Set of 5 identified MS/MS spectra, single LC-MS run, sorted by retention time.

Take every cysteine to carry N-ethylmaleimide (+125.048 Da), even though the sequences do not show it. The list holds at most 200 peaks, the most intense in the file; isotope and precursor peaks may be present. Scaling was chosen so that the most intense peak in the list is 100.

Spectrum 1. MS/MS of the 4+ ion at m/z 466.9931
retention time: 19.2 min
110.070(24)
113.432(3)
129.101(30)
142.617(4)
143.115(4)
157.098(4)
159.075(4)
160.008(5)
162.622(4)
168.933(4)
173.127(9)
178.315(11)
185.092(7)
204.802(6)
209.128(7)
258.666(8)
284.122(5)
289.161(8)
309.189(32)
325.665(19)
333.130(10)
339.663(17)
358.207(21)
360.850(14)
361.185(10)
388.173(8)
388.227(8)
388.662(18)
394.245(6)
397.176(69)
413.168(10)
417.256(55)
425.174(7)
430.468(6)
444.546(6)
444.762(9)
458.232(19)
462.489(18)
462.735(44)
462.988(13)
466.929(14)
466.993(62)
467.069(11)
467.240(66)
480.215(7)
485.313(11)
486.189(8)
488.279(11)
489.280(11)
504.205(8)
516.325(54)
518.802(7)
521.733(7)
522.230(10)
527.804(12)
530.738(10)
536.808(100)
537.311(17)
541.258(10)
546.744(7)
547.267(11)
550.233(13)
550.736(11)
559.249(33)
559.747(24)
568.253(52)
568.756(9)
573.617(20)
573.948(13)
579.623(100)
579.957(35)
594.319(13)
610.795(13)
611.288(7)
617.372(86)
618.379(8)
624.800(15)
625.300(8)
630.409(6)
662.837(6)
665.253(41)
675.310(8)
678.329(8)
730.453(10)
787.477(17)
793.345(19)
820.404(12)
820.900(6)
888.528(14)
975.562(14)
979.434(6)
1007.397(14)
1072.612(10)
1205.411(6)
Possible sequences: {"KPGEEHDPSTGLTVNRK": "99%"}
Mods: none
Cleavages seen: 13 of 16
Order not fixed by the main ion series: G3-E5, N15-R16
Labelled peaks:
y16+++ 579.623
y10++ 536.808
y5 617.372
b7++ 397.176
prec++++ isotope 467.240
prec++++ 466.993
y3 417.256
y4 516.325
b11++ 568.253
prec-NH3++++ 462.735
internal PGEEHD 665.253
y16+++ isotope 579.957
b11-H2O++ 559.249
y5++ 309.189
y1-H2O 129.101
b11-H2O++ isotope 559.747
Imm-H 110.070
y10+++ 358.207
b16+++ 573.617
b7 793.345
b7-NH3++ 388.662
prec-H2O++++ 462.489
b6++ 339.663
y7 787.477
y10++ isotope 537.311
b12++ 624.800
y8 888.528
y9 975.562
prec-NH3++++ isotope 462.988
y11++ 594.319
b16+++ isotope 573.948
y10-H2O++ 527.804
y15++ 820.404
y9++ 488.279
y15+++ 547.267
y6 730.453
b10-H2O++ 530.738
internal PGEE 413.168
y10 1072.612
b5 541.258
y8++ 444.762
b11++ isotope 568.756
b13++ 675.310
y5 isotope 618.379
y4++ 258.666
b7-H2O++ 388.173
b6 678.329
b12++ isotope 625.300
b2-NH3 209.128
b9-H2O++ 480.215
internal PS 185.092
y15++ isotope 820.900
y7++ 394.245
internal PGE 284.122
internal PS-CO 157.098
internal TG 159.075

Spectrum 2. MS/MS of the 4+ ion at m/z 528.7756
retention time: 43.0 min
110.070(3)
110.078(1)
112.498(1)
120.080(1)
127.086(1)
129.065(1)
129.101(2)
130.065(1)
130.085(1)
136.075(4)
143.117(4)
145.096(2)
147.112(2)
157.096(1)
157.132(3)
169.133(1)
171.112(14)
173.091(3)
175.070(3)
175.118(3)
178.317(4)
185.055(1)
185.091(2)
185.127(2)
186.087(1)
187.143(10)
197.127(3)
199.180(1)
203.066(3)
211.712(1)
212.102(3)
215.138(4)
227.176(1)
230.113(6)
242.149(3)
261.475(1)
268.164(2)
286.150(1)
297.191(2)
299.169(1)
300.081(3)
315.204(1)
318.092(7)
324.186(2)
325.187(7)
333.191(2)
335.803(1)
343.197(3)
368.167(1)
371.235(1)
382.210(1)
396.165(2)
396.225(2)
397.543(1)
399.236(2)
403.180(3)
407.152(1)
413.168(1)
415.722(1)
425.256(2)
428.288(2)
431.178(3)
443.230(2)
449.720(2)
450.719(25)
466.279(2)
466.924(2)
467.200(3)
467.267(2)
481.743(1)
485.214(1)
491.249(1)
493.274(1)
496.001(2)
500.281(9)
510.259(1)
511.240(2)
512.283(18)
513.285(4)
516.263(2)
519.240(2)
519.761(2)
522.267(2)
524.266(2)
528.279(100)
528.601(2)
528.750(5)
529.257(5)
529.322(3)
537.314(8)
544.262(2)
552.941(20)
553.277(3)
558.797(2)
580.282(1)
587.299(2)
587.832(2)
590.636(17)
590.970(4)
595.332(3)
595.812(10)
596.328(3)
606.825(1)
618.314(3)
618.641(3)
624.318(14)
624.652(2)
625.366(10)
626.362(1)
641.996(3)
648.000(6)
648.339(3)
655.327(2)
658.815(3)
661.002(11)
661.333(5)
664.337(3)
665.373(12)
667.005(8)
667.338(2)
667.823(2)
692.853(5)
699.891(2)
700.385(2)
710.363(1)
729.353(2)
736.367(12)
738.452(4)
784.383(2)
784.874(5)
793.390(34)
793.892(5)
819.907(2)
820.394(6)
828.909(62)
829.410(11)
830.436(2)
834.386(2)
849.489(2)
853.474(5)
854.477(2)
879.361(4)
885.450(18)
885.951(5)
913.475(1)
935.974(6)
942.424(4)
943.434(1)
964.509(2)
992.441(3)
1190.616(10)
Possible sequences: {"LGATLANSGHPEDAIQAYRK": "99%"}
Mods: none
Cleavages seen: 16 of 19
Order not fixed by the main ion series: P11-D13, Y18-R19
Labelled peaks:
y15++ 828.909
y14++ 793.390
y15+++ 552.941
y16++ 885.450
y16+++ 590.636
b2 171.112
y17+++ 624.318
y13++ 736.367
y5 665.373
y15++ isotope 829.410
y10++ 595.812
y10 1190.616
internal TL-CO 187.143
y19+++ 667.005
y4 537.314
b4-H2O 325.187
y18+++ 648.000
y15-NH3++ 820.394
internal GAT 230.113
y17++ 935.974
y14-NH3++ 784.874
y12++ 692.853
y16++ isotope 885.951
y14++ isotope 793.892
a2 143.117
y16+++ isotope 590.970
internal TL 215.138
Imm-Y 136.075
internal GAT-H2O 212.102
b3 242.149
internal LA-CO 157.132
Imm-H 110.070
internal TL-H2O 197.127
y18+++ isotope 648.339
y11++ 664.337
y15+++ isotope 553.277
internal AT 173.091
b4 343.197
b14-H2O++ 658.815
y15-H2O++ 819.907
b14++ 667.823
y17+++ isotope 624.652
y19+++ isotope 667.338
y1-H2O 129.101
internal LA 185.127
y11+++ 443.230
internal AT-CO 145.096
y1 147.112
internal NSGH 396.165
y14-H2O++ 784.383
y5++ 333.191
y7 849.489
y3 466.279
y10-NH3++ 587.299
y1-NH3 130.085
internal AN 186.087
internal LAN 299.169
y13+++ 491.249
internal PEDA 413.168
y10+++ 397.543
a4 315.204
internal GA 129.065

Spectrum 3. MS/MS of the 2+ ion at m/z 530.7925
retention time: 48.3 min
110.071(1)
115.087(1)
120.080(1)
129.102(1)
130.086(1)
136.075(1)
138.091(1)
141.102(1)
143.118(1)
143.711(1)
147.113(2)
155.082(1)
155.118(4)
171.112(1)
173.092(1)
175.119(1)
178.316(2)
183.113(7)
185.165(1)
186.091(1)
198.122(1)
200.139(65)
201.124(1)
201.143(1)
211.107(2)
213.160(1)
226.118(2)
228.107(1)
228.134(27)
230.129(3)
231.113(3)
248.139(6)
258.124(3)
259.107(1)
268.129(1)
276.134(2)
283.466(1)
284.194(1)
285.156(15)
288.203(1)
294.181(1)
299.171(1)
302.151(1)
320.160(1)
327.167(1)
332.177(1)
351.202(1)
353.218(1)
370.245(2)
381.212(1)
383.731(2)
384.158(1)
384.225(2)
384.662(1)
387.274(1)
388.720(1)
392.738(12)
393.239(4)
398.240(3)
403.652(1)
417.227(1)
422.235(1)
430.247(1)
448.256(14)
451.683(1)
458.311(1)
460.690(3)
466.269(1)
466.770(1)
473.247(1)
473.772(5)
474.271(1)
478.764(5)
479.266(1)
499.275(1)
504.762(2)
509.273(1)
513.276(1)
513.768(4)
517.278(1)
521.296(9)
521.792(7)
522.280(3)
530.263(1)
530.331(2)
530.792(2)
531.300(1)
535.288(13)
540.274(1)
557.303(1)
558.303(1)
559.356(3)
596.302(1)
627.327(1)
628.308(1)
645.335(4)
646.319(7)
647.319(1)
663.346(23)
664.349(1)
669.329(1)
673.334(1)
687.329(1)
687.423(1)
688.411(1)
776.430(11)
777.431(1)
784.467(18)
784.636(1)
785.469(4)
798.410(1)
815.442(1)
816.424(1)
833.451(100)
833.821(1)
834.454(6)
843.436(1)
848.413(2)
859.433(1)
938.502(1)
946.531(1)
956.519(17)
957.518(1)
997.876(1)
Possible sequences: {"NLGIQSPGFK": "99%"}
Mods: none
Cleavages seen: 9 of 9
Order not fixed by the main ion series: none
Labelled peaks:
y8 833.451
a2 200.139
b2 228.134
y6 663.346
b3 285.156
y4 448.256
y5 535.288
y7 776.430
y6-NH3 646.319
y8 isotope 834.454
y9++ 473.772
y6-H2O 645.335
prec-NH3++ 522.280
b4 398.240
b2-NH3 211.107
a4 370.245
prec++ 530.792
y1 147.113
y2 294.181
y6 isotope 664.349
y4-H2O 430.247
Imm-F 120.080
b3-NH3 268.129
internal LG-CO 143.118
y7++ 388.720
y8-H2O 815.442
y8-NH3 816.424
y9 946.531
y7 isotope 777.431
internal LG 171.112
y3 351.202
y6-NH3 isotope 647.319
y1-NH3 130.086
internal GIQ 299.171
b4-NH3 381.212
internal PGF 302.151
a2 isotope 201.143
b6-NH3 596.302
y5-H2O 517.278
y1-H2O 129.102
y9++ isotope 474.271
y8++ 417.227
b5-NH3 509.273
y6++ 332.177
internal PG 155.082
Apparently also in the isolation window: QFPQTAVLR, charge 2, m/z 530.30; its peaks: y1 175.119, b2 276.134, y2 288.203, y3 387.274, y4 458.311, y5 559.356, b6 673.334, y7 784.467

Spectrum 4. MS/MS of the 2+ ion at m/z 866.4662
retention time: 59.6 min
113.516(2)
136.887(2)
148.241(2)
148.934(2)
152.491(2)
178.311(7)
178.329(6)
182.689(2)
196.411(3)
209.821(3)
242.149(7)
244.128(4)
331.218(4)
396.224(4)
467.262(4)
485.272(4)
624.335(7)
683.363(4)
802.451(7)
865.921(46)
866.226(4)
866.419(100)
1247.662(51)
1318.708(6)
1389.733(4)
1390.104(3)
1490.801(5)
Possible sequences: {"LQTAAPGQYTGALDVVK": "90%"}
Mods: none
Cleavages seen: 4 of 16
Order not fixed by the main ion series: L1-Q2, P6-K17
Labelled peaks:
y12 1247.662
y12++ 624.335
b2 242.149
y13 1318.708
y15 1490.801
b5 485.272
internal TAA 244.128
y14 1389.733
b5-H2O 467.262
b4-H2O 396.224

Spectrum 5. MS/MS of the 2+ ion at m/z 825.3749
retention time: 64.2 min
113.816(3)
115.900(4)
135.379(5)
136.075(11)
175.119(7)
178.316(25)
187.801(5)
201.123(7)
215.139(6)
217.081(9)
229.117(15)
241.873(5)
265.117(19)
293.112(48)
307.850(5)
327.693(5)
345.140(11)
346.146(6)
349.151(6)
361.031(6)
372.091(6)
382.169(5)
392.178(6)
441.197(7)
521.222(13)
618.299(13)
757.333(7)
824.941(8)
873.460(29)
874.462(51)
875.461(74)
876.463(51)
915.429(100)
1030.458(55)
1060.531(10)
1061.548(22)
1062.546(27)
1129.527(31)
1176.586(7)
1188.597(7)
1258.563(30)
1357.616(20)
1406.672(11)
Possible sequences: {"YEVEVDPAEWEAGR": "99%"}
Mods: none
Cleavages seen: 7 of 13
Order not fixed by the main ion series: Y1-E2, P7-E9, W10-G13
Labelled peaks:
y8 915.429
y9 1030.458
b2 293.112
y10 1129.527
y11 1258.563
y12 1357.616
a2 265.117
internal EV 229.117
b4 521.222
y5 618.299
Imm-Y 136.075
internal EV-CO 201.123
y1 175.119
internal EVDP 441.197
b3 392.178

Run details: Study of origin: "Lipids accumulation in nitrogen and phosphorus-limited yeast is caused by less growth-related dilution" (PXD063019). Species listed for the study: Yarrowia lipolytica and Rhodotorula toruloides. Recorded for this sample: strain: IFO0880; material: cells; method: label-free data-dependent acquisition, Orbitrap Fusion Lumos. Enzyme used for proteolysis: trypsin. Note that fragmentation was by HCD.